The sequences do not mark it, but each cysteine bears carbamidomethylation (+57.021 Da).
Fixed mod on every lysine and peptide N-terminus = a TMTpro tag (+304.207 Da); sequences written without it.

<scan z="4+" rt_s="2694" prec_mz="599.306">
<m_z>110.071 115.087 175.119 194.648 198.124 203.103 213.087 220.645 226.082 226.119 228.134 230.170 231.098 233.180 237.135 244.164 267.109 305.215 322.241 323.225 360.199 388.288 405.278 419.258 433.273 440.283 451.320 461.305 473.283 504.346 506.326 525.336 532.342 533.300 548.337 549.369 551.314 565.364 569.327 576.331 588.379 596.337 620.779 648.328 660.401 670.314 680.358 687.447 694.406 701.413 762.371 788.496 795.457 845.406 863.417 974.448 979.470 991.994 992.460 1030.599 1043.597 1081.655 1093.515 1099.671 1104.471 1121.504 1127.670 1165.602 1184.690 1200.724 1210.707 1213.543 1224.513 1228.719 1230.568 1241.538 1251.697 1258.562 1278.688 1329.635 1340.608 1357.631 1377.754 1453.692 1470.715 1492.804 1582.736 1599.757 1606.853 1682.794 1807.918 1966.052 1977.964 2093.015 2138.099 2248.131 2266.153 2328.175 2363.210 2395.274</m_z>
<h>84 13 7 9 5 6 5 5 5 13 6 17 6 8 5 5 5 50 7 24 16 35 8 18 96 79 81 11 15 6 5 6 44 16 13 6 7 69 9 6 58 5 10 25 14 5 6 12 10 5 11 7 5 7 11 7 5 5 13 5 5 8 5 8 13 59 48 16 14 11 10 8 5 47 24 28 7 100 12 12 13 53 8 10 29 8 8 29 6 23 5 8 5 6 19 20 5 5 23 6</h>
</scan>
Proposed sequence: NNDNTEEHVLETENK
Est. probability: 99%
PTMs: only the fixed ones; Molecular formula: C87[13C]14H162N24[15N]4O38; Intensity explained: 49%; Bond coverage: 14 of 14; Protein: B-cell receptor-associated protein (Bcap29, Q5XIU4); Location: 164-178; Species: Rattus norvegicus; Precursor neutral mass: 2393.195 Da
Fragment annotation: {"imm(H)": 110.071, "int(TE-CO)": 203.103, "int(TE-H2O)": 213.087, "int(TE)": 231.098, "int(HV)": 237.135, "int(EH)": 267.109, "intact tag": 305.215, "b1": 419.258, "y1": 451.320, "b2": 533.300, "y2-NH3": 548.337, "y2": 565.364, "b8-H2O²⁺": 620.779, "b3": 648.328, "b9-H2O²⁺": 670.314, "y3": 694.406, "b4": 762.371, "y4": 795.457, "b5-H2O": 845.406, "b5": 863.417, "b6-H2O": 974.448, "y14-H2O²⁺": 979.470, "b6": 992.460, "a7": 1093.515, "b7-NH3": 1104.471, "b7": 1121.504, "a8": 1230.568, "b8-NH3": 1241.538, "b8": 1258.562, "a9": 1329.635, "b9-NH3": 1340.608, "b9": 1357.631, "b10-NH3": 1453.692, "b10": 1470.715, "b11-NH3": 1582.736, "b11": 1599.757, "b12-H2O": 1682.794}

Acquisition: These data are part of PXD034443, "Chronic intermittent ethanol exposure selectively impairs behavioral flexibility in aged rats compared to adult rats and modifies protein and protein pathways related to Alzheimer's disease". The sample was prepared from Rattus norvegicus. Sample conditions: material: hippocampus; time: young adult (8 weeks old at start); tmt mix: ethanol gavage and water gavage rats; fraction: 6. Digested with trypsin. Analysis was carried out on Q Exactive HF.